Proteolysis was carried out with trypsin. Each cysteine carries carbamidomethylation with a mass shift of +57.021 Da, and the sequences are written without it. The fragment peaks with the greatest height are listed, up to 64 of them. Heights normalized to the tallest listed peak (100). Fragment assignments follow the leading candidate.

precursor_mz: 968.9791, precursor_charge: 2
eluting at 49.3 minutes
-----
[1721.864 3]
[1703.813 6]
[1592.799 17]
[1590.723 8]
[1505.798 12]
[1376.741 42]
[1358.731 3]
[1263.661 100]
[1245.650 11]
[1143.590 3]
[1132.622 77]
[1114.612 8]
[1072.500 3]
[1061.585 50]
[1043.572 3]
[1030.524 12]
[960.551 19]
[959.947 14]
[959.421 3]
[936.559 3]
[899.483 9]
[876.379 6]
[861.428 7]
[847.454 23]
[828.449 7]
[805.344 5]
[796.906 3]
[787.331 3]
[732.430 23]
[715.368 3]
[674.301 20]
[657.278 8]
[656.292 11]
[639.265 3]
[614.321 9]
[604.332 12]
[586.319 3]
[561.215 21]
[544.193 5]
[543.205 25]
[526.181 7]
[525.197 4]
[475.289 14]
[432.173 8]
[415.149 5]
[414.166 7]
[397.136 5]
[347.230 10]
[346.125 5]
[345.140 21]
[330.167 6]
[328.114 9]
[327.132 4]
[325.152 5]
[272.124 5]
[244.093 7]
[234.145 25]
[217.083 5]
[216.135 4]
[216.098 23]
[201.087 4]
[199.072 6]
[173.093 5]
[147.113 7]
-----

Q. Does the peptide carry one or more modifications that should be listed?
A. No, nothing to report.

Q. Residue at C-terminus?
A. Lysine (K)

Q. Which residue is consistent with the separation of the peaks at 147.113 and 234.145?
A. Observed difference: 87.032. Matching residue: serine (S). Residue mass: 87.032.

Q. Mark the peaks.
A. y1 +K (147.113), y2 +S (234.145), y3 +I (347.230), y5 +GA (475.289), y6 +E (604.332), y7 +K (732.430), y8 +D (847.454), y10 +TI (1061.585), y11 +A (1132.622), y12 +M (1263.661), y13 +I (1376.741), y14 +E (1505.798), y15²⁺ +S (796.906), y16 +E (1721.864), y16²⁺ (861.428), b2 +TN (216.098), b3 +E (345.140), b4 +S (432.173), b5 +E (561.215), b6 +I (674.301), b7 +M (805.344), b8 +A (876.379), b15 (1590.723), b16 +I (1703.813), y2-H2O (216.135), y6-H2O (586.319), y10-H2O (1043.572), y11-H2O (1114.612), y12-H2O (1245.650), y13-H2O (1358.731), b2-NH3 (199.072), b3-H2O (327.132), b3-NH3 (328.114), b4-H2O (414.166), b4-NH3 (415.149), b5-H2O (543.205), b5-NH3 (544.193), b6-H2O (656.292), b6-NH3 (657.278), b7-H2O (787.331), b9-H2O (959.421), b10-H2O (1072.500), AT internal (173.093), ES internal (217.083), NE internal (244.093), SEI internal (330.167), ESE internal (346.125)

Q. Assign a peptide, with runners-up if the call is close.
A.
1. TNESEIMATIDKEGAISK - very high

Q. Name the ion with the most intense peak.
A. Identity of m/z 1263.661: y12 - the last 12 residues (MATIDKEGAISK), charge 1+.

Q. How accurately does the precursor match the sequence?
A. The error is -1.2 ppm relative to the theoretical m/z of 968.9802.